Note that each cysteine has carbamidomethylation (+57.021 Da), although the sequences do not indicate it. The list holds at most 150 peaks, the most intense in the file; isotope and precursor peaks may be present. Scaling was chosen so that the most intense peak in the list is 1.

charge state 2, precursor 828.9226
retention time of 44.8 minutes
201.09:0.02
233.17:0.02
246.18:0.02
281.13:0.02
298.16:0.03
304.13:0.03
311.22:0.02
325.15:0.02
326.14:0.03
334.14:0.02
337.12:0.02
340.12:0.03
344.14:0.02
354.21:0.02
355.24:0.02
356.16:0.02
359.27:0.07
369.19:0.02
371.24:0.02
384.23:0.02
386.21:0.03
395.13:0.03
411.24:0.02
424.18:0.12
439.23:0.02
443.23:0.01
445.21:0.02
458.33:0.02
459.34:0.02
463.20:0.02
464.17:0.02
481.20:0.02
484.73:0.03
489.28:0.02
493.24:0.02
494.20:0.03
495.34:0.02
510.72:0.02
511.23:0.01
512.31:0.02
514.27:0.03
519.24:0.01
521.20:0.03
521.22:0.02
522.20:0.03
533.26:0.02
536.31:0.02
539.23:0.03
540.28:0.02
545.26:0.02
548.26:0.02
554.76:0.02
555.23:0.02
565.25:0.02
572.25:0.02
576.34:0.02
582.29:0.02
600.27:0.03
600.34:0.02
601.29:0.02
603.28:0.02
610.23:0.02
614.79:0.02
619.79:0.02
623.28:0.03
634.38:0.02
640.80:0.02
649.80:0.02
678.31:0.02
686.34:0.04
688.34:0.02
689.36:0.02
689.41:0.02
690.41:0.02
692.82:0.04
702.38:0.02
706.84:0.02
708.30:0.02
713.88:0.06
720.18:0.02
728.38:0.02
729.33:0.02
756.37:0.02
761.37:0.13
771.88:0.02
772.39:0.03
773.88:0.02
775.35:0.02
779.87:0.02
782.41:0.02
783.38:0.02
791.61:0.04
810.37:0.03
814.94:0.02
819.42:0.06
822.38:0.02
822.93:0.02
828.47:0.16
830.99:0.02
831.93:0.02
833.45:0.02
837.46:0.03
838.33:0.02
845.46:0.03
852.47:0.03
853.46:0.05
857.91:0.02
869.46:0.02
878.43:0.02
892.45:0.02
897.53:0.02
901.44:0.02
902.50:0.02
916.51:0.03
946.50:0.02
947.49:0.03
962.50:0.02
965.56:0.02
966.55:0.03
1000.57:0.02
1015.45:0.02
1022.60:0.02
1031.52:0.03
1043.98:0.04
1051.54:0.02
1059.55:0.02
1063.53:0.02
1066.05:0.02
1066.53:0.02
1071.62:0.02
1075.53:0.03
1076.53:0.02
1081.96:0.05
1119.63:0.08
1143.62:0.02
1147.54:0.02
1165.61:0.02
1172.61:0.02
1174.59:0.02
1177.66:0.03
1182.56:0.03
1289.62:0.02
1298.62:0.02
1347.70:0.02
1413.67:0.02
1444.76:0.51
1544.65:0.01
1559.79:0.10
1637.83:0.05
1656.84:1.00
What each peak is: [(1656.84, "parent"), (1444.76, "y14"), (424.18, "b4"), (1559.79, "y15"), (1119.63, "y10"), (359.27, "y3"), (494.20, "int GLYC"), (521.20, "b6-NH3"), (852.47, "y7"), (326.14, "int PNGG"), (464.17, "b5-NH3"), (481.20, "b5"), (1347.70, "y13"), (463.20, "b5-H2O"), (689.41, "y6"), (965.56, "y8"), (246.18, "y2"), (458.33, "y4"), (771.88, "y15-NH3++"), (690.41, "y6 M+1")]
Proposed sequence: PDPNGGPGLYCAVIVK
Conf.: 0.99
Alternative assignments: none found
Elemental formula: C74H117N19O22S
Calculated mass: 1655.8341 Da
Error: -2.1 ppm
Matched intensity: 41%
From protein: 2,3,4,5-tetrahydropyridine-2,6-dicarboxylate N-succinyltransferase (dapD, Q9ABE7)
Location: 243-258
Taxon: Caulobacter vibrioides
Neutral mass: 1655.831 Da
Termini: one end was not made by the enzyme

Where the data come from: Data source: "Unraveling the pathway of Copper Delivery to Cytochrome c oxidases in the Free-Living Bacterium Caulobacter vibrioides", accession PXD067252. Taxon: Caulobacter vibrioides NA1000. Experimental condition: strain: NA1000; material: whole cells. Enzymatic digestion was performed using trypsin. Tandem mass spectra were obtained on timsTOF Pro.